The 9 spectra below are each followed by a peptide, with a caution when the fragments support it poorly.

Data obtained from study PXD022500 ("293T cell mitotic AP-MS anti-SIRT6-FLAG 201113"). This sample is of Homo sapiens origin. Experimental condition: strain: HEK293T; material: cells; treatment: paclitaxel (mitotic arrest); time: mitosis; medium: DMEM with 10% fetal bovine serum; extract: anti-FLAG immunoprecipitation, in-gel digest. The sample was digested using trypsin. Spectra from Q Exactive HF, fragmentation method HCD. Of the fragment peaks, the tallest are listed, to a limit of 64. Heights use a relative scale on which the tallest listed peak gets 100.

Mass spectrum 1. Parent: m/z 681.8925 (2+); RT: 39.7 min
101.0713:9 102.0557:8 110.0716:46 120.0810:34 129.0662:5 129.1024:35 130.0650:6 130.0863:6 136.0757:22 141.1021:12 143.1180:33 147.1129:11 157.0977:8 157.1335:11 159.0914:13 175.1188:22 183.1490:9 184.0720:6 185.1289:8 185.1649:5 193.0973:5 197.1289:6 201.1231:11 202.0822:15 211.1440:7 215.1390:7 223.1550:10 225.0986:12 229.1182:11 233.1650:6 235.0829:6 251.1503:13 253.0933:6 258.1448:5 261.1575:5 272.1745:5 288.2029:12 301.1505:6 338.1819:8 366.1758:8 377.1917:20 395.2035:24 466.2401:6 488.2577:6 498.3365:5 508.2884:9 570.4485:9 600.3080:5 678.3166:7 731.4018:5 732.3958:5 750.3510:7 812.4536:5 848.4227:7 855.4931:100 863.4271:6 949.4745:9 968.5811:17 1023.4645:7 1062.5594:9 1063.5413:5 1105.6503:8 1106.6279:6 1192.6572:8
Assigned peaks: [(175.1188, "y1 +R"), (288.2029, "y2 +L"), (855.4931, "y7"), (968.5811, "y8 +L"), (1192.6572, "y10 +SH"), (258.1448, "b2 +(+57.02)-IS"), (395.2035, "b3 +H"), (508.2884, "b4 +L"), (377.1917, "b3-H2O"), (143.1180, "a1"), (338.1819, "internal SHL"), (102.0557, "Imm-E"), (110.0716, "Imm-H")]
Shortlist: {"(+57.02)-ISHLPLVEELR": "70%", "ISH(+57.02)LPLVEELR": "10%"}
Species: Homo sapiens

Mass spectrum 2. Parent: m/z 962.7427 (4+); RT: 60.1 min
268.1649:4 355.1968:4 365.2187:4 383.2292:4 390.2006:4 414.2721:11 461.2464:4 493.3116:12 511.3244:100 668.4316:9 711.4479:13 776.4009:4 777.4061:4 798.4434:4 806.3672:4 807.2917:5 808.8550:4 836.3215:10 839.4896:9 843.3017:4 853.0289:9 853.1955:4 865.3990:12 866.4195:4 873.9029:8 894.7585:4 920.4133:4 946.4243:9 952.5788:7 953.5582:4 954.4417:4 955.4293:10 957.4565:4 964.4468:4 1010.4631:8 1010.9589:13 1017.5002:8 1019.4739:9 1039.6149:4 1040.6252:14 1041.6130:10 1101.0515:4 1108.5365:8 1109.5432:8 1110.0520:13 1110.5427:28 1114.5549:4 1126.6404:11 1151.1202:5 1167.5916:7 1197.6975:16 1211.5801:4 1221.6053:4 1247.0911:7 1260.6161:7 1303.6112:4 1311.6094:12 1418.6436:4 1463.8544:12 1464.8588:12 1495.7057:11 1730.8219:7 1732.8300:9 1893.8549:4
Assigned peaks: [(414.2721, "y4"), (511.3244, "y5 +P"), (711.4479, "y7 +SL"), (839.4896, "y8 +Q"), (952.5788, "y9 +L"), (1039.6149, "y10 +S"), (1126.6404, "y11 +S"), (1197.6975, "y12 +A"), (873.9029, "b17 2+"), (955.4293, "b18 2+ +Y"), (1019.4739, "b19 2+ +Q"), (808.8550, "b16-NH3 2+"), (865.3990, "b17-NH3 2+"), (946.4243, "b18-H2O 2+"), (1010.4631, "b19-H2O 2+"), (1010.9589, "b19-NH3 2+"), (1495.7057, "b30-NH3 2+"), (268.1649, "internal PIG"), (355.1968, "internal PIGS"), (365.2187, "internal LPPG"), (1040.6252, "y10 isotope")]
Shortlist: {"QSIGSTSSASVNHFDDLYQPIGSSGIASSLQSLPPGIK as its M+2 isotope": "90%"}
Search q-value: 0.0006; Species: Homo sapiens

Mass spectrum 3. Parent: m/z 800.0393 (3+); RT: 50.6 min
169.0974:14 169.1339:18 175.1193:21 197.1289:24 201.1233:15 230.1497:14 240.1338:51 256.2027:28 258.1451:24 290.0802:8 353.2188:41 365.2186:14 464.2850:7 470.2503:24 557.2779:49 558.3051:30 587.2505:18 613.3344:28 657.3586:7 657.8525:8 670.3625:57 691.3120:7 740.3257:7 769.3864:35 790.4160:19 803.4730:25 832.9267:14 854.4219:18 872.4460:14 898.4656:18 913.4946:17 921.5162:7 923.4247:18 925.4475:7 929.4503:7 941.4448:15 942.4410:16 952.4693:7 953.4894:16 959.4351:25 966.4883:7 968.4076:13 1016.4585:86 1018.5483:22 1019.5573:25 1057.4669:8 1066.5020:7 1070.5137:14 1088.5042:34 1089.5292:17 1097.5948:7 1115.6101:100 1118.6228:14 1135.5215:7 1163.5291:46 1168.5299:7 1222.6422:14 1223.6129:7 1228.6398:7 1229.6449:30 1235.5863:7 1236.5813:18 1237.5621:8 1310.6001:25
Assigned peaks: none
Shortlist: no confident match

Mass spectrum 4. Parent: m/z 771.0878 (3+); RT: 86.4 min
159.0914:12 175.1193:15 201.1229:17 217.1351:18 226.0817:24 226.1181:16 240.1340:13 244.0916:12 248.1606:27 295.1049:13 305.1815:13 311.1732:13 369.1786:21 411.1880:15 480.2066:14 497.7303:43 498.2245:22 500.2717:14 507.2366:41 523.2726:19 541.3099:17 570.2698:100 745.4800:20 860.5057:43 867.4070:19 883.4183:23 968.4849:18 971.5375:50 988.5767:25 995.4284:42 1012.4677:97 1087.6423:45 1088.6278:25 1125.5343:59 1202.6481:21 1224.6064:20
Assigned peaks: [(248.1606, "y2 +TK"), (745.4800, "y7"), (860.5057, "y8 +D"), (988.5767, "y9 +Q"), (1087.6423, "y10 +V"), (883.4183, "b6"), (1012.4677, "b7 +E"), (1125.5343, "b8 +I"), (1224.6064, "b9 +V"), (971.5375, "y9-NH3"), (995.4284, "b7-NH3"), (497.7303, "b7-H2O 2+"), (498.2245, "b7-NH3 2+"), (244.0916, "internal QD"), (159.0914, "Imm-W")]
Shortlist: {"QLNH(+57.02)FWEIVVQDGITLITK": "20%", "(+57.02)-QLNHFWEIVVQDGITLITK": "15%"}

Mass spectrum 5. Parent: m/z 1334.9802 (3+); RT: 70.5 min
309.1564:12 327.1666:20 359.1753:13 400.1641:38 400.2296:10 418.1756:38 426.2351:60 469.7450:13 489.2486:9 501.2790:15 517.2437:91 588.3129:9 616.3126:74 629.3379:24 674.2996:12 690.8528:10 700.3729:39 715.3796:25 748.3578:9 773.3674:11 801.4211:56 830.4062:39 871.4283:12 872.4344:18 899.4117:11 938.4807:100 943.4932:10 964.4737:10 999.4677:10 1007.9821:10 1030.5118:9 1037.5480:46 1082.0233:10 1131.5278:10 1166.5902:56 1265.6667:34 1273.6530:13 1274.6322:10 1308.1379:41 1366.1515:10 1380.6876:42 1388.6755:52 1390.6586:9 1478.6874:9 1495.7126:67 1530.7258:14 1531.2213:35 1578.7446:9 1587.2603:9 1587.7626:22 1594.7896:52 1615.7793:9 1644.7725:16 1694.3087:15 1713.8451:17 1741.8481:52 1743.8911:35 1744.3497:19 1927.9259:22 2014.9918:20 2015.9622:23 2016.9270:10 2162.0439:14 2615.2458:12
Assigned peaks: [(400.2296, "y3 +QPR"), (501.2790, "y4 +T"), (629.3379, "y5 +Q"), (700.3729, "y6 +A"), (801.4211, "y7 +T"), (938.4807, "y8 +H"), (469.7450, "y8 2+"), (1037.5480, "y9 +V"), (1166.5902, "y10 +E"), (1265.6667, "y11 +V"), (1380.6876, "y12 +D"), (690.8528, "y12 2+"), (1495.7126, "y13 +D"), (748.3578, "y13 2+"), (1594.7896, "y14 +V"), (1741.8481, "y15 +F"), (871.4283, "y15 2+"), (1927.9259, "y16 +W"), (964.4737, "y16 2+"), (1007.9821, "y17 2+ +S"), (2162.0439, "y18 +F"), (2615.2458, "y22"), (1308.1379, "y22 2+"), (1530.7258, "y26 2+"), (1587.2603, "y27 2+ +I"), (1644.7725, "y28 2+ +D"), (1694.3087, "y29 2+ +V"), (418.1756, "b3 +(+57.02)-VTC(+57.02)"), (517.2437, "b4 +V"), (616.3126, "b5 +V"), (715.3796, "b6 +V"), (830.4062, "b7 +D"), (943.4932, "b8 +I"), (1030.5118, "b9 +S"), (1273.6530, "b11 +KD"), (1388.6755, "b12 +D"), (1713.8451, "b15 +PEV"), (1131.5278, "b19 2+"), (1478.6874, "y13-NH3"), (999.4677, "y17-NH3 2+"), (1578.7446, "y27-NH3 2+"), (400.1641, "b3-H2O"), (489.2486, "a4"), (588.3129, "a5"), (309.1564, "internal TQP-H2O"), (327.1666, "internal TQP"), (359.1753, "internal C(+57.02)VV"), (1531.2213, "y26 2+ isotope"), (1587.7626, "y27 2+ isotope")]
Shortlist: {"(+57.02)-VTC(+57.02)VVVDISKDDPEVQFSWFVDDVEVHTAQTQPR": "60%"}

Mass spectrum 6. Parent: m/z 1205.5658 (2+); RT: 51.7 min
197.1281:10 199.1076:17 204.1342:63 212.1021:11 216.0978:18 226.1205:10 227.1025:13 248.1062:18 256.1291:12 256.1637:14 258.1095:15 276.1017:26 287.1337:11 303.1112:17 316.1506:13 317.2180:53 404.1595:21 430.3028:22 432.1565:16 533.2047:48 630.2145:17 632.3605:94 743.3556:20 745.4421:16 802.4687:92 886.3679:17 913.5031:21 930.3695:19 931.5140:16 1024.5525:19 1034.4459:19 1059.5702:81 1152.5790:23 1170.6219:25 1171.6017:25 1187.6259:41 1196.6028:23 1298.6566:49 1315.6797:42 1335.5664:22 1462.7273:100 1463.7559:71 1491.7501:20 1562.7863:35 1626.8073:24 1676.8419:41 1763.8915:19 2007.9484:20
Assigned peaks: [(204.1342, "y2 +GK"), (317.2180, "y3 +L"), (430.3028, "y4 +L"), (632.3605, "y6 +SD"), (745.4421, "y7 +I"), (802.4687, "y8 +G"), (1059.5702, "y10 +EQ"), (1187.6259, "y11 +Q"), (1315.6797, "y12 +Q"), (1676.8419, "y15 +DVF"), (1763.8915, "y16 +S"), (276.1017, "b2 +TC(+71.04)"), (404.1595, "b3 +Q"), (533.2047, "b4 +E"), (913.5031, "y9-NH3"), (1298.6566, "y12-NH3"), (630.2145, "b5-NH3"), (930.3695, "b8-H2O"), (248.1062, "a2"), (258.1095, "internal QE"), (303.1112, "internal C(+71.04)Q"), (316.1506, "internal ISD"), (432.1565, "internal C(+71.04)QE")]
Shortlist: {"TC(+71.04)QENSDVFQQEQGISDLLGK": "75%"}

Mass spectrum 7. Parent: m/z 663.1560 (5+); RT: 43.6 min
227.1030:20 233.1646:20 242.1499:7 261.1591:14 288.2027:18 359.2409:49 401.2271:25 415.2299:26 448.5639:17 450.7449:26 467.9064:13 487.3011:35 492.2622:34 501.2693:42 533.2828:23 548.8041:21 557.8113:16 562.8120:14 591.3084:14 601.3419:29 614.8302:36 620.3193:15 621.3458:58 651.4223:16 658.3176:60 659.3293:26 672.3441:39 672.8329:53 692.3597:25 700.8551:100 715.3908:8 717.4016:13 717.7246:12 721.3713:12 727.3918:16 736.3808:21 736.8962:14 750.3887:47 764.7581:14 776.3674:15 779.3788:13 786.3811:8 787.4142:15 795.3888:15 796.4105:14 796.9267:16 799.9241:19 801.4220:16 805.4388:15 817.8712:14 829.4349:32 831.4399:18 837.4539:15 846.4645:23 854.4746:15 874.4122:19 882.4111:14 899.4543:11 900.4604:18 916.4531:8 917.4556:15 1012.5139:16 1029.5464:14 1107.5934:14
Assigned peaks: none
Shortlist: unassigned

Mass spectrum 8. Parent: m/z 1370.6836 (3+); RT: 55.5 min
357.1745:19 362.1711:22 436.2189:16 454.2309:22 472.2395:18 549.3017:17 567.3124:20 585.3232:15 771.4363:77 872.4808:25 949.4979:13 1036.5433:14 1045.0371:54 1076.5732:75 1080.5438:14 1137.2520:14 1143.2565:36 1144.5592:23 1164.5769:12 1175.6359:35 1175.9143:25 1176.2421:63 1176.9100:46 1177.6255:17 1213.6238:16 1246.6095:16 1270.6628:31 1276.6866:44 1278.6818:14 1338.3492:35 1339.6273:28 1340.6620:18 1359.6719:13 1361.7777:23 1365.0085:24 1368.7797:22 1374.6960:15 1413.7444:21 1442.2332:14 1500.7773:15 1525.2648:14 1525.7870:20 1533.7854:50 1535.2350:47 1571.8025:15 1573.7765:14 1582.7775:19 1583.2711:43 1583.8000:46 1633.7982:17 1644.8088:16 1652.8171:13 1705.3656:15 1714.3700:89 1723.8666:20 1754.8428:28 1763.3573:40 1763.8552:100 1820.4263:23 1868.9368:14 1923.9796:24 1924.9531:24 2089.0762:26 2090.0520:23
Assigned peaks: [(771.4363, "y7"), (872.4808, "y8 +T"), (1076.5732, "y10 +GF"), (1175.6359, "y11 +V"), (1276.6866, "y12 +T"), (1413.7444, "y13 +H"), (1500.7773, "y14 +S"), (1571.8025, "y15 +A"), (2089.0762, "y20"), (1045.0371, "y20 2+"), (1582.7775, "y30 2+"), (1763.3573, "y33 2+ +PYT"), (472.2395, "b5"), (585.3232, "b6 +I"), (1644.8088, "b16"), (1533.7854, "y30-H3PO4 2+"), (1573.7765, "y30-H2O 2+"), (1714.3700, "y33-H3PO4 2+"), (1754.8428, "y33-NH3 2+"), (357.1745, "b4-H2O"), (454.2309, "b5-H2O"), (567.3124, "b6-H2O"), (1723.8666, "b17-H2O"), (1923.9796, "b19-H3PO4"), (1868.9368, "b37-H3PO4 2+"), (1365.0085, "prec-NH3 3+"), (362.1711, "internal PYT"), (1583.2711, "y30 2+ isotope"), (1763.8552, "y33 2+ isotope")]
Shortlist: {"TVSSPIPYTPSPSSSRPIS(+79.97)PGLSYASHTVGFTPPTSLTR": "55%", "TVSSPIPYTPS(+79.97)PSSSRPISPGLSYASHTVGFTPPTSLTR": "20%", "TVSSPIPYTPSPS(+79.97)SSRPISPGLSYASHTVGFTPPTSLTR": "5%"}

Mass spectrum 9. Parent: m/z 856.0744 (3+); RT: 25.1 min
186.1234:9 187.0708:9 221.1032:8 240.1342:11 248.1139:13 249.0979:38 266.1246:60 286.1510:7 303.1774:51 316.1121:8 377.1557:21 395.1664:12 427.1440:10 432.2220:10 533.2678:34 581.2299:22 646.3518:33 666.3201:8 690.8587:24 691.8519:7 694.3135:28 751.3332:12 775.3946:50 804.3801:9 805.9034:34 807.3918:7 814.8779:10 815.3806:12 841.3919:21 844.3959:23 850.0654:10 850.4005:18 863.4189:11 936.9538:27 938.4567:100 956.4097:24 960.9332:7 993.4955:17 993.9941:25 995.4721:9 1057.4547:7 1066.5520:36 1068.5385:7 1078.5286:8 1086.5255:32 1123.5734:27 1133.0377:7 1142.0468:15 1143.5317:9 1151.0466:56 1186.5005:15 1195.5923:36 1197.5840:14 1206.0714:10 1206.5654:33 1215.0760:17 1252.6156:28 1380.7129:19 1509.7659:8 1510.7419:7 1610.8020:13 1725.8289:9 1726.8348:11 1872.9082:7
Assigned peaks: [(303.1774, "y2 +QR"), (432.2220, "y3 +E"), (533.2678, "y4 +T"), (646.3518, "y5 +I"), (775.3946, "y6 +E"), (938.4567, "y7 +Y"), (1123.5734, "y8 +K(+57.02)"), (1252.6156, "y9 +E"), (1380.7129, "y10 +K"), (690.8587, "y10 2+"), (1509.7659, "y11 +E"), (1610.8020, "y12 +T"), (805.9034, "y12 2+"), (1725.8289, "y13 +D"), (863.4189, "y13 2+"), (1872.9082, "y14 +F"), (936.9538, "y14 2+"), (993.4955, "y15 2+ +I"), (1086.5255, "y17 2+ +GE"), (1151.0466, "y18 2+ +E"), (1215.0760, "y19 2+ +Q"), (266.1246, "b2 +HQ"), (395.1664, "b3 +E"), (581.2299, "b5 +GE"), (694.3135, "b6 +I"), (956.4097, "b8 +FD"), (1057.4547, "b9 +T"), (1186.5005, "b10 +E"), (814.8779, "b13 2+ +KEK(+57.02)"), (960.9332, "b15 2+ +YE"), (286.1510, "y2-NH3"), (1142.0468, "y18-H2O 2+"), (1206.0714, "y19-H2O 2+"), (1206.5654, "y19-NH3 2+"), (248.1139, "b2-H2O"), (249.0979, "b2-NH3"), (377.1557, "b3-H2O"), (666.3201, "a6"), (850.0654, "prec-H2O 3+"), (850.4005, "prec-NH3 3+"), (187.0708, "internal EG"), (316.1121, "internal EGE"), (815.3806, "b13 2+ isotope"), (993.9941, "y15 2+ isotope"), (1726.8348, "y13 isotope")]
Shortlist: {"HQEGEIFDTEKEK(+57.02)YEITEQR": "45%", "HQEGEIFDTEK(+57.02)EKYEITEQR": "20%", "HQEGEIFDTEKE(+57.02)KYEITEQR": "10%"}